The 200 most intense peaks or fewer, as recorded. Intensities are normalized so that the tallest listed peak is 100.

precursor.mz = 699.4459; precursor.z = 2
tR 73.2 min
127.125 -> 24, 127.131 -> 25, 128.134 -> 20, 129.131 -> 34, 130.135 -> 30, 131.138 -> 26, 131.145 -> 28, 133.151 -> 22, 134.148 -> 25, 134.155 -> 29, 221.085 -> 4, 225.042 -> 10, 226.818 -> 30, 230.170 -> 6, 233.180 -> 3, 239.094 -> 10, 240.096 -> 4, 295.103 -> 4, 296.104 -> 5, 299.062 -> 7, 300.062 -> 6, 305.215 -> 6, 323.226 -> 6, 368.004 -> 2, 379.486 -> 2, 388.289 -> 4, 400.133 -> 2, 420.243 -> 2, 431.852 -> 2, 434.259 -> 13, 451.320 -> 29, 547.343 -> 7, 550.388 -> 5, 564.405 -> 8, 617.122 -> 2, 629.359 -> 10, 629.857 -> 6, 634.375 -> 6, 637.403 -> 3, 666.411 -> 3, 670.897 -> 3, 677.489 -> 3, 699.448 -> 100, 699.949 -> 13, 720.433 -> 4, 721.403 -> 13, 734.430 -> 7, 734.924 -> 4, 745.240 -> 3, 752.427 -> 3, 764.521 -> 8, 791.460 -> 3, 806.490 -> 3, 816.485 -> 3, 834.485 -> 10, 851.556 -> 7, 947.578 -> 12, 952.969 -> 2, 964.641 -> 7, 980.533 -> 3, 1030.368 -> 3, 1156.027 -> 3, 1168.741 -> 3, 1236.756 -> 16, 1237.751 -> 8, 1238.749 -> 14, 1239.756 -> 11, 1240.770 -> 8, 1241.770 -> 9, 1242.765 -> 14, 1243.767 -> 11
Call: (tmtpro)-ELSSILK(tmtpro)
How sure: 65%
Other contenders: (tmtpro)-ELSSLIK(tmtpro) (30%)
The sequence fits with Ile and with Leu.
Matched peaks under the best match:
ion	m/z
tag reporter	127.125
tag reporter	127.131
tag reporter	128.134
tag reporter	129.131
tag reporter	130.135
tag reporter	131.138
tag reporter	131.145
tag reporter	133.151
tag reporter	134.148
tag reporter	134.155
whole tag	305.215
b1	434.259
y1	451.320
b2	547.343
y2	564.405
b3	634.375
y3	677.489
prec++	699.448
prec++ M+1	699.949
b4	721.403
y4	764.521
b5-H2O	816.485
b5	834.485
y5	851.556
b6	947.578
y6	964.641

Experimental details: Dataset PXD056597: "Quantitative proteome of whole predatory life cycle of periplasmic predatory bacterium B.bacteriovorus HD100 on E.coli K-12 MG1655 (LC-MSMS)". The sample derives from Bdellovibrio bacteriovorus HD100. Experimental condition: strain: HD100 and K-12 MG1655; material: cell pellet; genotype: wild type; medium: Ca/HEPES buffer. enzyme=trypsin. The instrument used was Orbitrap Fusion Lumos.